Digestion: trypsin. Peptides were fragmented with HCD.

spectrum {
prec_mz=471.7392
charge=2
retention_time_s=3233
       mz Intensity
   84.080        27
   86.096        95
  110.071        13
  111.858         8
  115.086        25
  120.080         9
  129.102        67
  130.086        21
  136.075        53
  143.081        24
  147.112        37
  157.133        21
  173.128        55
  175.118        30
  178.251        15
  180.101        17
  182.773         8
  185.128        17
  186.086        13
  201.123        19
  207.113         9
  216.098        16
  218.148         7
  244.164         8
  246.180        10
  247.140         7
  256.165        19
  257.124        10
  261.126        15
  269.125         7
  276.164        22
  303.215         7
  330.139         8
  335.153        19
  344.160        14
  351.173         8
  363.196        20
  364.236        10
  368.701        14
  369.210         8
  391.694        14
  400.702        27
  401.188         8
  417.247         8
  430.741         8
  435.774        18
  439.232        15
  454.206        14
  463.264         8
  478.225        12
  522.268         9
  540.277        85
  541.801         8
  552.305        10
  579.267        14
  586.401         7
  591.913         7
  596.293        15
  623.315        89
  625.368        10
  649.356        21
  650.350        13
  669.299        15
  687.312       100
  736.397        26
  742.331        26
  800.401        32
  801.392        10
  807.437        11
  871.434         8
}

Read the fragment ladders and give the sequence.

The precursor appears at m/z 471.7392 with charge 2+; its neutral mass is 941.464 Da.

With water plus a proton (19.018) as the starting point, the y ladder from the C-terminus reads:
y1 175.118: +156.100 = R
y2 276.164: +101.046 = T
y3 439.232: +163.068 = Y
y4 540.277: +101.045 = T
y5 687.312: +147.035 = M(+15.99)
y6 800.401: +113.089 = L/I
y7 871.434: +71.033 = A
What remains between the final y ion and the whole peptide (MH+)? 71.04 = A

Beginning at a proton (1.007), read the b ions from the N-terminus:
b2 143.081: +142.074 = perhaps A + A
b3 256.165: +113.084 = L/I

So the match is AAIM[Oxidation]TYTR, and its mass works out to 941.464 Da. These steps cannot tell L from I.

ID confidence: 99%
Peaks accounted for: [(86.096, "L/I immonium"), (115.086, "a2"), (136.075, "Y immonium"), (143.081, "b2"), (157.133, "int AI-CO"), (175.118, "y1"), (185.128, "int AI"), (256.165, "b3"), (261.126, "int IM[Oxidation]"), (276.164, "y2"), (335.153, "y5-H2O²⁺"), (344.160, "y5²⁺"), (368.701, "y6-CH4SO²⁺"), (391.694, "y6-H2O²⁺"), (400.702, "y6²⁺"), (439.232, "y3"), (522.268, "y4-H2O"), (540.277, "y4"), (623.315, "y5-CH4SO"), (669.299, "y5-H2O"), (687.312, "y5"), (736.397, "y6-CH4SO"), (800.401, "y6"), (807.437, "y7-CH4SO"), (871.434, "y7")]